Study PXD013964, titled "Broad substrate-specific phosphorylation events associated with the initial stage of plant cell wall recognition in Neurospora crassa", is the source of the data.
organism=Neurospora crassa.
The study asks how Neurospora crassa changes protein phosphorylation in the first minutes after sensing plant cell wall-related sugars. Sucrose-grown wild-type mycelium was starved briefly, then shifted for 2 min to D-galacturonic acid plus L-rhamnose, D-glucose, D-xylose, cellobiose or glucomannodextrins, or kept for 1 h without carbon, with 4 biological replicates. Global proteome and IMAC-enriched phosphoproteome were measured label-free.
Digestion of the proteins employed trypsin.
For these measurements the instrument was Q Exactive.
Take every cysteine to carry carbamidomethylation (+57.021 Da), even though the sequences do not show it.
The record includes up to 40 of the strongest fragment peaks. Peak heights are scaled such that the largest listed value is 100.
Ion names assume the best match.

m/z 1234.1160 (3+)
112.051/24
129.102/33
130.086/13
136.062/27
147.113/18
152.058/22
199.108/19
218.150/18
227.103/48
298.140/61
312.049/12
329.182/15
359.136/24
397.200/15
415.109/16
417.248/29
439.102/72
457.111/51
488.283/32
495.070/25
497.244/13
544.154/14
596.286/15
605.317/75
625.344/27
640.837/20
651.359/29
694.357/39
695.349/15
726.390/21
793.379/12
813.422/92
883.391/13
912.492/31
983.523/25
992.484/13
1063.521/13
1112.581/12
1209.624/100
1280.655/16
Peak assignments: 147.113 is y1+, 218.150 is y2+, 417.248 is y4+, 488.283 is y5+, 625.344 is y6+, 726.390 is y7+, 813.422 is y8+, 912.492 is y9+, 983.523 is y10+, 1112.581 is y11+, 1209.624 is y12+, 605.317 is y12++, 1280.655 is y13+, 640.837 is y13++, 129.102 is y1-H2O+, 130.086 is y1-NH3+, 329.182 is y3-NH3+, 883.391 is b8-H3PO4+, 199.108 is PE-CO internal, 227.103 is PE internal, 298.140 is EAP internal
Proposed peptide: KEQQGQS(ph)DEDS(ph)EEEDS(ph)DDEAPEAVSTHAAQAK (prob. 75%); something unlisted (prob. 25%)